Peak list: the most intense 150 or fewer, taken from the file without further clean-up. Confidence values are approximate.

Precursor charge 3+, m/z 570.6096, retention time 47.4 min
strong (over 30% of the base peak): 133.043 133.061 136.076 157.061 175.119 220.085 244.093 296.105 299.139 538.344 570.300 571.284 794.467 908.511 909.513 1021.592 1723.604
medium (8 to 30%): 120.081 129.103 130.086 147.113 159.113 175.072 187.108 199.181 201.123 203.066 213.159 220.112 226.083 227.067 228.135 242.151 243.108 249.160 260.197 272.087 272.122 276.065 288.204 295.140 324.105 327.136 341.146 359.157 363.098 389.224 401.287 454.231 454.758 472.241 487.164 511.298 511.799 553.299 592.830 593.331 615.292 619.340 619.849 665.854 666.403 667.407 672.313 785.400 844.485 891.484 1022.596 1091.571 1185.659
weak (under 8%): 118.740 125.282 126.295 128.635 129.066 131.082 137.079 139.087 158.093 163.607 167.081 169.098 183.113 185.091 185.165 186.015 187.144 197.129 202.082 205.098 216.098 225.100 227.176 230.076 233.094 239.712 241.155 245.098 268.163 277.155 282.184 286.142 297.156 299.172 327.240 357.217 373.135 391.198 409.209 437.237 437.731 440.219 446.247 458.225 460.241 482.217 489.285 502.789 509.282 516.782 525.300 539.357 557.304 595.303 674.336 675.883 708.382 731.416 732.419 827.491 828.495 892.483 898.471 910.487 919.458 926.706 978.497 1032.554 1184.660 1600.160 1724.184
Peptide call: SDC[Carbamidomethyl]YYINQQHLLR (very high, 99%)
Mods: carbamidomethylation on C3
Molecular formula: C74H112N22O23S
Mass error: +4.6 ppm
Matched intensity: 36%
Backbone bonds with an ion: 11 of 12
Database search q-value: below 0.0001
Protein: Probable phenylalanine--tRNA ligase, mitochondrial (PheRS-m, O16129)
Protein positions: 126-138
Organism: Drosophila melanogaster
Observed mass: 1708.807 Da
Ions assigned: immonium Y 136.076, y7 908.511, immonium C(cam) 133.043, y1 175.119, y4 538.344, y7 13C 909.513, y8 1021.592, y6 794.467, y7^2 454.758, y3 401.287, b2 203.066, y5 666.403, b3 363.098, y9^2 592.830, y7-NH3 891.484, y2 288.204, a2 175.072, y8^2 511.298, y9^2 13C 593.331, y8^2 13C 511.799, y8 13C 1022.596, int(C[Carbamidomethyl]YY) 487.164, y9 13C 1185.659, y5 13C 667.407, y6-NH3^2 389.224, y10-NH3^2 665.854, y9 1184.660, int(YIN) 391.198, y1-NH3 158.093, y7-NH3 13C 892.483, immonium Y 13C 137.079, int(YYI) 440.219, y7-NH3^2 446.247, y8-NH3^2 502.789

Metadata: Species sampled: Drosophila melanogaster. Proteins were proteolysed with trypsin. Tandem mass spectra were obtained on Q Exactive HF by means of HCD fragmentation.